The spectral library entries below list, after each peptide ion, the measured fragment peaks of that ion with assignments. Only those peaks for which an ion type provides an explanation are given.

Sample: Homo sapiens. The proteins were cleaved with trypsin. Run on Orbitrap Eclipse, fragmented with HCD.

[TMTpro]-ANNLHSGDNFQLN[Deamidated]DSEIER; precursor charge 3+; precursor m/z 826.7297
[
110.071 / 0.61 = Imm-H
175.118 / 0.54 = y1
427.742 / 0.25 = b5 2+
471.259 / 0.19 = b6 2+
557.281 / 0.22 = b8 2+
604.336 / 0.66 = b3
614.304 / 0.34 = b9 2+
633.318 / 0.62 = y5
717.419 / 1.00 = b4
748.345 / 0.91 = y6
863.371 / 0.60 = y7
976.456 / 0.33 = y8
1104.515 / 0.18 = y9
1365.626 / 0.26 = y11
1537.674 / 0.22 = y13
]
Assignment confidence: firm, 99%